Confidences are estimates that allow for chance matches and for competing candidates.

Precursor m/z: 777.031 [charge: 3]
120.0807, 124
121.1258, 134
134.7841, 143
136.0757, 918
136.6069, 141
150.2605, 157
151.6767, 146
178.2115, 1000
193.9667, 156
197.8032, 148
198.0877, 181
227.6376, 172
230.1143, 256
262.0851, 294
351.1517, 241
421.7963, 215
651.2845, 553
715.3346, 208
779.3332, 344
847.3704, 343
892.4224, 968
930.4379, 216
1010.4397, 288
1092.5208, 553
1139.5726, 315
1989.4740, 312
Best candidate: NM(ox)QEVTQYVQSLLQNM(ox)QDK (90%)
Calculated monoisotopic mass: 2328.0726 Da
Bonds covered: 7 of 18
Observed mass: 2328.071 Da
Peak annotations: {"136.0757": "immonium Y", "198.0877": "b2-CH4SO", "230.1143": "internal TQ", "262.0851": "b2", "651.2845": "y5", "715.3346": "y6-CH4SO", "779.3332": "y6", "847.3704": "b7", "892.4224": "y7", "1010.4397": "b8", "1092.5208": "y9"}

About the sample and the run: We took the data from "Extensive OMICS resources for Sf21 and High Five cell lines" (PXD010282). Organisms in this study: Spodoptera frugiperda and Trichoplusia ni. Recorded for this sample: strain: High Five; material: cells; extract: tryptic peptides, high pH reversed-phase prefractionated; method: MaxQuant Andromeda peak list, HCD FTMS. Protein digestion was performed with trypsin. Peaks come from MaxQuant's processed lists, in which most multiply charged fragments are given as 1+.